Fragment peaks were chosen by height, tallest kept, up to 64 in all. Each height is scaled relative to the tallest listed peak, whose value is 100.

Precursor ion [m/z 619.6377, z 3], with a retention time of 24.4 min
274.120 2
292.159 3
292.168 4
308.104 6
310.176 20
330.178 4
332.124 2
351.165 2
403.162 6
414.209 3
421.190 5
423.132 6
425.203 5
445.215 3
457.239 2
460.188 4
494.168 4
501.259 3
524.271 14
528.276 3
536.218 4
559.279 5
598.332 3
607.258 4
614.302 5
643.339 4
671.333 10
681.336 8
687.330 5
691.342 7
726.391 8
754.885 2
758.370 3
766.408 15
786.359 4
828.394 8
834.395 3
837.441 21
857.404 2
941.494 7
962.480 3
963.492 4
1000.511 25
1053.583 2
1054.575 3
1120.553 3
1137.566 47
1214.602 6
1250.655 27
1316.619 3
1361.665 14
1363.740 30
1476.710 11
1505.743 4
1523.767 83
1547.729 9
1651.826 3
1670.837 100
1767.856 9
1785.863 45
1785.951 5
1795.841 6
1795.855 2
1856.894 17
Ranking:
  ADFC[Carbamidomethyl]IIHYAGK[Carbamidomethyl]VDYK: medium, 75%
Observed mass: 1855.891 Da
Explained peaks: int C[Carbamidomethyl]I 274.12; y2-H2O 292.17; int FC[Carbamidomethyl] 308.10; y2 310.18; int FC[Carbamidomethyl]I 421.19; int DFC[Carbamidomethyl] 423.13; y3 425.20; int GK[Carbamidomethyl]VD 457.24; b4 494.17; y4 524.27; int DFC[Carbamidomethyl]I 536.22; b5 607.26; y6 766.41; y7 837.44; b7 857.40; y8 1000.51; y9-NH3 1120.55; y9 1137.57; y10 1250.66; b11-NH3 1316.62; y11 1363.74; y12-H2O 1505.74; y12 1523.77; b13 1547.73; y13 1670.84; y14-H2O 1767.86; y14 1785.86; parent 1856.89

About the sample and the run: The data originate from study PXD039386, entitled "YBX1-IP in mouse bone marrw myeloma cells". Species: Mus musculus. Experimental condition: material: bone marrow myeloma cells; treatment: immunoprecipitation with anti-YBX1 antibody; extract: YBX1 immunoprecipitate, in-gel trypsin digest. Proteins were digested with trypsin. Recorded with CID fragmentation (instrument: Q Exactive HF).